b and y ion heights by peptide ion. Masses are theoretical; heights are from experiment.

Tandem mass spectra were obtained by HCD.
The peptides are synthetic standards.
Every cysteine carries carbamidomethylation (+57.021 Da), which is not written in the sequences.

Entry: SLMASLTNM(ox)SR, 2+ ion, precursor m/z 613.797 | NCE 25
<175.119, 4> "y1"
<201.123, 63> "b2"
<262.151, 8> "y2"
<312.642, 1> "y5++"
<332.164, 51> "b3"
<369.184, 2> "y6++"
<403.201, 26> "b4"
<409.186, 5> "y3"
<412.700, 5> "y7++"
<448.219, 5> "y8++"
<490.233, 9> "b5"
<513.739, 52> "y9++"
<523.229, 27> "y4"
<570.281, 3> "y10++"
<603.317, 4> "b6"
<624.277, 80> "y5"
<704.365, 3> "b7"
<737.361, 41> "y6"
<824.393, 100> "y7"
<895.430, 87> "y8"
<965.443, 1> "b9"
<1026.471, 47> "y9"
<1052.475, 1> "b10"

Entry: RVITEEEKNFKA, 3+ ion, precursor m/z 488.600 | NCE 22
<218.150, 10> "y2"
<235.658, 2> "b4++"
<240.134, 3> "y4++"
<256.177, 5> "b2"
<304.182, 18> "y5++"
<364.701, 10> "b6++"
<365.218, 4> "y3"
<368.703, 65> "y6++"
<369.261, 31> "b3"
<433.224, 40> "y7++"
<470.309, 35> "b4"
<479.261, 23> "y4"
<493.269, 10> "b8++"
<497.746, 5> "y8++"
<550.291, 19> "b9++"
<599.351, 74> "b5"
<607.356, 15> "y5"
<623.825, 100> "b10++"
<687.872, 46> "b11++"
<728.394, 58> "b6"
<736.399, 12> "y6"
<857.436, 24> "b7"
<985.531, 5> "b8"

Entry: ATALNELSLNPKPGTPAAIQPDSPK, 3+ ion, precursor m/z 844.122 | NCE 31
<147.113, 5> "y1"
<173.092, 44> "b2"
<244.129, 38> "b3"
<244.166, 49> "y2"
<331.198, 46> "y3"
<357.213, 15> "b4"
<446.225, 3> "y4"
<471.256, 10> "b5"
<512.277, 32> "y10++"
<543.277, 100> "y5"
<562.801, 3> "y11++"
<600.299, 16> "b6"
<639.838, 25> "y13++"
<671.336, 29> "y6"
<703.886, 10> "y14++"
<713.383, 5> "b7"
<752.412, 39> "y15++"
<784.420, 16> "y7"
<800.415, 4> "b8"
<809.433, 21> "y16++"
<838.454, 3> "b17++"
<855.457, 17> "y8"
<865.975, 13> "y17++"
<909.491, 43> "y18++"
<913.499, 2> "b9"
<926.494, 8> "y9"
<966.033, 33> "y19++"
<1023.547, 38> "y10"
<1027.542, 2> "b10"
<1030.555, 22> "y20++"
<1087.576, 50> "y21++"
<1124.595, 3> "y11"
<1144.118, 15> "y22++"
<1179.637, 12> "y23++"
<1181.616, 6> "y12"
<1278.669, 90> "y13"
<1406.764, 3> "y14"
<1503.817, 19> "y15"
<1617.859, 3> "y16"

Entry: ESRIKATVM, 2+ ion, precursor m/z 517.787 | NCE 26
<150.058, 60> "y1"
<249.127, 55> "y2"
<393.727, 52> "b7++"
<443.261, 100> "b8++"
<453.265, 64> "y8++"
<486.267, 50> "b4"
<614.362, 41> "b5"
<685.399, 48> "b6"
<786.447, 65> "b7"

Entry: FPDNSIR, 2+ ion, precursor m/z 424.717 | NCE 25
<175.119, 2> "y1"
<245.128, 3> "b2"
<288.203, 1> "y2"
<351.182, 100> "y6++"
<360.155, 1> "b3"
<375.235, 2> "y3"
<474.198, 1> "b4"
<489.278, 8> "y4"
<604.305, 27> "y5"
<674.314, 1> "b6"
<701.358, 29> "y6"

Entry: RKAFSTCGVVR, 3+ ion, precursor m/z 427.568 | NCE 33
<175.119, 74> "y1"
<274.187, 19> "y2"
<285.203, 5> "b2"
<295.658, 5> "y5++"
<356.240, 10> "b3"
<373.256, 17> "y3"
<430.277, 100> "y4"
<503.309, 17> "b4"
<590.308, 99> "y5"
<691.356, 28> "y6"
<778.388, 9> "y7"

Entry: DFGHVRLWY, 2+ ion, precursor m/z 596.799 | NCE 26
<182.081, 19> "y1"
<263.103, 11> "b2"
<320.124, 5> "b3"
<356.680, 4> "b6++"
<368.160, 22> "y2"
<413.222, 19> "b7++"
<437.240, 49> "y6++"
<457.183, 33> "b4"
<465.751, 95> "y7++"
<481.245, 3> "y3"
<506.262, 100> "b8++"
<539.285, 82> "y8++"
<556.251, 19> "b5"
<637.346, 43> "y4"
<712.353, 12> "b6"
<736.414, 54> "y5"
<825.437, 43> "b7"
<873.473, 11> "y6"
<930.494, 36> "y7"
<1011.516, 12> "b8"

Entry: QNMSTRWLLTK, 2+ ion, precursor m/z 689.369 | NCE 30
<147.113, 52> "y1"
<243.109, 29> "b2"
<248.160, 100> "y2"
<361.245, 30> "y3"
<374.149, 6> "b3"
<452.708, 6> "b7++"
<509.250, 17> "b8++"
<565.792, 7> "b9++"
<616.316, 15> "b10++"
<625.340, 22> "y10++"
<660.408, 5> "y5"
<718.330, 8> "b6"
<904.409, 5> "b7"
<917.557, 7> "y7"
<1004.589, 28> "y8"
<1017.493, 34> "b8"
<1130.578, 66> "b9"
<1135.629, 35> "y9"
<1231.625, 26> "b10"
<1249.672, 19> "y10"

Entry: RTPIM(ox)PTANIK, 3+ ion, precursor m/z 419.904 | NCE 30
<147.113, 7> "y1"
<178.108, 3> "b3++"
<234.650, 2> "b4++"
<258.156, 14> "b2"
<260.197, 3> "y2"
<308.168, 3> "b5++"
<322.192, 3> "y6++"
<355.209, 4> "b3"
<374.240, 4> "y3"
<445.277, 8> "y4"
<452.252, 1> "y8++"
<468.293, 100> "b4"
<546.325, 6> "y5"
<556.300, 6> "b10++"
<615.328, 3> "b5"
<643.377, 51> "y6"
<790.413, 2> "y7"

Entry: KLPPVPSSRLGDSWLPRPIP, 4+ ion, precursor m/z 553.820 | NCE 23
<116.071, 26> "y1"
<218.650, 1> "b4++"
<242.186, 3> "b2"
<290.184, 17> "y5++"
<339.239, 4> "b3"
<346.726, 4> "y6++"
<436.292, 13> "b4"
<498.612, 3> "y13+++"
<507.612, 5> "b14+++"
<535.360, 11> "b5"
<545.307, 4> "b15+++"
<559.974, 20> "y15+++"
<579.361, 100> "y5"
<624.359, 4> "b12++"
<629.691, 2> "b17+++"
<657.699, 4> "y18+++"
<667.875, 17> "b13++"
<692.445, 7> "y6"
<699.737, 63> "b19+++"
<747.415, 3> "y13++"
<760.915, 85> "b14++"
<790.931, 4> "y14++"
<817.457, 11> "b15++"
<839.457, 25> "y15++"

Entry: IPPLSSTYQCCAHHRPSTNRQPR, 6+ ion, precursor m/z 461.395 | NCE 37
<175.119, 51> "y1"
<211.144, 78> "b2"
<272.172, 45> "y2"
<308.197, 65> "b3"
<371.207, 20> "y9+++"
<416.894, 54> "y10+++"
<421.281, 23> "b4"
<462.580, 60> "y11+++"
<478.257, 72> "y8++"
<486.259, 73> "y12+++"
<539.603, 82> "y13+++"
<592.946, 100> "y14+++"
<624.837, 30> "y10++"
<635.632, 44> "y15+++"
<635.966, 36> "b16+++"

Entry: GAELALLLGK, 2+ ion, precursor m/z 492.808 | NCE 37
<129.066, 100> "b2"
<147.113, 17> "y1"
<204.134, 84> "y2"
<258.108, 53> "b3"
<307.715, 1> "y6++"
<317.218, 90> "y3"
<371.193, 6> "b4"
<430.302, 58> "y4"
<442.230, 5> "b5"
<543.386, 39> "y5"
<555.314, 3> "b6"
<614.424, 71> "y6"
<668.398, 1> "b7"
<727.508, 32> "y7"
<856.550, 11> "y8"

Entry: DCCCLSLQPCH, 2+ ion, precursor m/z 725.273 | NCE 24
<156.077, 25> "y1"
<276.065, 13> "b2"
<316.107, 4> "y2"
<413.160, 100> "y3"
<436.096, 8> "b3"
<541.219, 11> "y4"
<587.744, 14> "y9++"
<596.126, 8> "b4"
<654.303, 11> "y5"
<709.210, 9> "b5"
<741.335, 34> "y6"
<796.242, 5> "b6"
<854.419, 12> "y7"
<909.326, 4> "b7"
<1014.450, 14> "y8"
<1037.385, 5> "b8"
<1174.480, 10> "y9"

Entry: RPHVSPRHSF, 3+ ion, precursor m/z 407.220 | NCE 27
<166.086, 21> "y1"
<196.114, 18> "b3++"
<245.648, 22> "b4++"
<253.118, 25> "y2"
<254.161, 83> "b2"
<289.164, 39> "b5++"
<322.169, 16> "y5++"
<365.685, 9> "y6++"
<390.177, 7> "y3"
<391.220, 100> "b3"
<415.219, 19> "y7++"
<415.741, 27> "b7++"
<483.749, 42> "y8++"
<484.270, 53> "b8++"
<490.288, 8> "b4"
<527.786, 29> "b9++"
<532.275, 12> "y9++"
<546.278, 6> "y4"
<643.331, 88> "y5"
<730.363, 94> "y6"
<829.432, 25> "y7"